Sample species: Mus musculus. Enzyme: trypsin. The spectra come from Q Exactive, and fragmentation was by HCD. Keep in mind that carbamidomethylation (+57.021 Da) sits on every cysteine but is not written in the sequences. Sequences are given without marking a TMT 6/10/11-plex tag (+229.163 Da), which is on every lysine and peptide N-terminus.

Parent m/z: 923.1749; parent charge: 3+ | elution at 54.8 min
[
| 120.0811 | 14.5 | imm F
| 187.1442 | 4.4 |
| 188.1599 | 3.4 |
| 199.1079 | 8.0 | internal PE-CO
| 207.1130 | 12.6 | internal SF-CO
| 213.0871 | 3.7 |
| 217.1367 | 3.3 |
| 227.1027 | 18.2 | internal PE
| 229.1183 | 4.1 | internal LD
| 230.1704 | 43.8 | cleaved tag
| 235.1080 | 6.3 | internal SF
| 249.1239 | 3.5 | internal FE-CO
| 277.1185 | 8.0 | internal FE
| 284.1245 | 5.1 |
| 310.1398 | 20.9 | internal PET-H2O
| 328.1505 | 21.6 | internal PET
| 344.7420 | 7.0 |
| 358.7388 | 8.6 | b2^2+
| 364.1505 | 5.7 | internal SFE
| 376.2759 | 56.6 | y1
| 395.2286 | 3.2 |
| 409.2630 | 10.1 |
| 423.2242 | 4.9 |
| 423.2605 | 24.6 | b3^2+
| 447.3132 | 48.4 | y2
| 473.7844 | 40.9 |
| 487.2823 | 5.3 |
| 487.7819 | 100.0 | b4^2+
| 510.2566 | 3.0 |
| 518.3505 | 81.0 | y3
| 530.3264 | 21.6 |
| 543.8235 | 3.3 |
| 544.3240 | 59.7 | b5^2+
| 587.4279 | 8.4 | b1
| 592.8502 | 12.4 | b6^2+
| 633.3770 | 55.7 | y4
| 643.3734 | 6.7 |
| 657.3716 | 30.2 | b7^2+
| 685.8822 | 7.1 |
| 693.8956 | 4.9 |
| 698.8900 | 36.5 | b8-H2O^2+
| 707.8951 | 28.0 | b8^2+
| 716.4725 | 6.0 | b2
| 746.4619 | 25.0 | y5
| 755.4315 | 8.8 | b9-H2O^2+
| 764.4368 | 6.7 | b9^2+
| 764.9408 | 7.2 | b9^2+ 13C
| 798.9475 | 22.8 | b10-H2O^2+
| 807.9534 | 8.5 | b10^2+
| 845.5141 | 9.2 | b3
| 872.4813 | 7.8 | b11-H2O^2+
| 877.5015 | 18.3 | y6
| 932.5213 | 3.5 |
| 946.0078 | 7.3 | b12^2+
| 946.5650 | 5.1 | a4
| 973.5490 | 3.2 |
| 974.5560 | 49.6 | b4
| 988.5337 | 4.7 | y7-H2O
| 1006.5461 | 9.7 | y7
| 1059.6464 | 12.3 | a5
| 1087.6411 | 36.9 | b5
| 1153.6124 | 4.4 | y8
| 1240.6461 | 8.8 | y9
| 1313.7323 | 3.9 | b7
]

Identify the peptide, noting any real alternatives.
KEEEIPETISFEMLDAAK
Chance of being right: 99%

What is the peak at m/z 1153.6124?
Ion: y8. m/z: 1153.6124. Corresponds to the last 8 residues (FEMLDAAK), charge 1+.

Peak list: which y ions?
y1, y2, y3, y4, y5, y6, y7, y8 and y9.

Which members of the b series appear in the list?
b1, b2, b3, b4, b5, b6, b7, b8, b9, b10 and b12.